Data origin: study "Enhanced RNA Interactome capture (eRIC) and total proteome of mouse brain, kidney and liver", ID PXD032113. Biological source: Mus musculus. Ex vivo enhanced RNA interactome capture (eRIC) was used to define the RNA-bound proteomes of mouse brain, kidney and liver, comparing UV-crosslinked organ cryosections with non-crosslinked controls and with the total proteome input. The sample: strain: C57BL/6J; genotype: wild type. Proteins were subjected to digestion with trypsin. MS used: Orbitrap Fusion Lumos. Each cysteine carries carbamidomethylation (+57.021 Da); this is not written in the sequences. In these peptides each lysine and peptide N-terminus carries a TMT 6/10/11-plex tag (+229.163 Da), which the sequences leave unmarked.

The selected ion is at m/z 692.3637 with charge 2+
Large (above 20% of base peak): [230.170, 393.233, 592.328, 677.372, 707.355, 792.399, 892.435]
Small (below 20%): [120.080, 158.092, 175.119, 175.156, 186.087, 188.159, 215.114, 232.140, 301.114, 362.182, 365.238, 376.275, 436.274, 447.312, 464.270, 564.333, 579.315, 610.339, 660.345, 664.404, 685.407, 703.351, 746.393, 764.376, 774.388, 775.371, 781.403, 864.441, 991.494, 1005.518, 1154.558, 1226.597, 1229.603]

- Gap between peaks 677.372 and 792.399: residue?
  Taking the difference yields 115.027, in agreement with asparagine (N) with deamidation, residue mass 115.027.

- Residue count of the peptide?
  A total of 10 residues.

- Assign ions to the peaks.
  175.119	y1
232.140	y2
677.372	y6
792.399	y7
991.494	y9
393.233	b1
464.270	b2
592.328	b3
707.355	b4
764.376	b5
892.435	b6
1005.518	b7
158.092	y1-NH3
215.114	y2-NH3
362.182	y3-NH3
660.345	y6-NH3
775.371	y7-NH3
365.238	a1
436.274	a2
564.333	a3
864.441	a6
186.087	int GQ
301.114	int QN[Deamidated]G
120.080	imm F
230.170	whole tag

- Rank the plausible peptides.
  YAQN[Deamidated]GQLFGR
Confidence: near certain